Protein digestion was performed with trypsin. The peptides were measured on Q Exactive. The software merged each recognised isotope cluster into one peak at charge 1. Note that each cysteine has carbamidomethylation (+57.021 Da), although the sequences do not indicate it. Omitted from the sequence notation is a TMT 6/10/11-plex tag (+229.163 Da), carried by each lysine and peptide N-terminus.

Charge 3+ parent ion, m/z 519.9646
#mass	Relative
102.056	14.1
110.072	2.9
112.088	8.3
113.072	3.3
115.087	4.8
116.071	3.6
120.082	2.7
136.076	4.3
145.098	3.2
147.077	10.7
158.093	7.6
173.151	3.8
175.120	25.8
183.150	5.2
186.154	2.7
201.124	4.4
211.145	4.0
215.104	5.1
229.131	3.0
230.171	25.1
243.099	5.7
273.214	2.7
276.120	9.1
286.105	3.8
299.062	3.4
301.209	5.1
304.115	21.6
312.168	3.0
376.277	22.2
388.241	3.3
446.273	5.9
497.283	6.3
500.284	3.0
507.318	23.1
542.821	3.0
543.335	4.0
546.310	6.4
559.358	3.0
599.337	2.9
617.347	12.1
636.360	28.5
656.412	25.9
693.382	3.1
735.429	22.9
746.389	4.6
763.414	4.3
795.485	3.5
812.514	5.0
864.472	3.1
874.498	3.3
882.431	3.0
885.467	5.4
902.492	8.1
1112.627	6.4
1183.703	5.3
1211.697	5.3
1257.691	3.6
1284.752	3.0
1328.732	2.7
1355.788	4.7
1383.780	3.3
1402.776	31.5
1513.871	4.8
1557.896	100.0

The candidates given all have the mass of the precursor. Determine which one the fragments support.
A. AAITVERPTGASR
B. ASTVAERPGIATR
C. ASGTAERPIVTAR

Answer C: ASGTAERPIVTAR.

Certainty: good, 90%
Assigned peaks:
mz,ion
102.056,imm. E
112.088,imm. R-NH3
158.093,y(1)-NH3
175.120,y(1)
229.131,y(2)-NH3
230.171,whole tag
273.214,a(1)
301.209,b(1)
388.241,b(2)
446.273,y(4)
546.310,b(4)
559.358,y(5)
599.337,b(5)-H2O
617.347,b(5)
656.412,y(6)
746.389,b(6)
795.485,y(7)-NH3
812.514,y(7)
874.498,a(7)
885.467,b(7)-NH3
902.492,b(7)
1112.627,b(9)
1183.703,a(10)
1211.697,b(10)
1257.691,y(12)
1355.788,a(12)
1383.780,b(12)
1557.896,precursor